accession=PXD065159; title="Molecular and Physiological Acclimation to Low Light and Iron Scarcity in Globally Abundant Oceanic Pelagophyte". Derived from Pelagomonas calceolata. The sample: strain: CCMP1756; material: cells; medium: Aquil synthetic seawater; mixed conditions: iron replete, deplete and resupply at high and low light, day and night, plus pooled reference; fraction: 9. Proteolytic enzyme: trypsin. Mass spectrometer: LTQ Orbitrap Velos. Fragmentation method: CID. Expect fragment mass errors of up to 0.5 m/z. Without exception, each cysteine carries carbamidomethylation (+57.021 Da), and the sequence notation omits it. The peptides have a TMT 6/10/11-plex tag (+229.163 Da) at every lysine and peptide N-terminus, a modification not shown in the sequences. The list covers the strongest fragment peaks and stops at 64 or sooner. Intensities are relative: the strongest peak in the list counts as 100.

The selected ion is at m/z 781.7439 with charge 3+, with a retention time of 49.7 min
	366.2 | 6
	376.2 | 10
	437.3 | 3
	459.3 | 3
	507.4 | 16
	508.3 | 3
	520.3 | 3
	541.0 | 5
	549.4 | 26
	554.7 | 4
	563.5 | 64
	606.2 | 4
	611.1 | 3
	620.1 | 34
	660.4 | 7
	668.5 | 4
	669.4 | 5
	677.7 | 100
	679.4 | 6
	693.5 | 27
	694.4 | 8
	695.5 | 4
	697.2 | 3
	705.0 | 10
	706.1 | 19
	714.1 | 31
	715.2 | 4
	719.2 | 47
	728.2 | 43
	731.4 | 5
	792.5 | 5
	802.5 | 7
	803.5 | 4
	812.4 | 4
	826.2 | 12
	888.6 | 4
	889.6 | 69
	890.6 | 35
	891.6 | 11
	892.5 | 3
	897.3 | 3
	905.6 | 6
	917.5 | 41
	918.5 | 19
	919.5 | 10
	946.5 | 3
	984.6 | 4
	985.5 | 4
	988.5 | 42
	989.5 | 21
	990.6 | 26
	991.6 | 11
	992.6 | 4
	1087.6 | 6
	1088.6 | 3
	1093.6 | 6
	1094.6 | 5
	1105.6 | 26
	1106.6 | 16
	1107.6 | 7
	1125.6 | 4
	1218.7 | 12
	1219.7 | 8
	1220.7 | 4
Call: TTNNAADAHLDTPVWMK (prob. 99%)
Modifications: only the fixed ones; Precursor error: +0.2 ppm; Intensity explained: 76%; Bonds covered: 13 of 16; Residues whose order the peaks leave open: T1-N4
Matched peaks:
376.2: y1
507.4: y2
508.3: y2 M+1
563.5: b9²⁺
620.1: b10²⁺
660.4: b4
677.7: b11²⁺
693.5: y3
694.4: y3 M+1
705.0: y10-H2O²⁺
714.1: y10²⁺
728.2: b12²⁺
731.4: b5
792.5: y4
802.5: b6
803.5: b6 M+1
826.2: b14²⁺
889.6: y5
890.6: y5 M+1
917.5: b7
918.5: b7 M+1
984.6: b16²⁺
988.5: b8
989.5: b8 M+1
990.6: y6
991.6: y6 M+1
1087.6: y7-H2O
1105.6: y7
1106.6: y7 M+1
1125.6: b9
1218.7: y8
1219.7: y8 M+1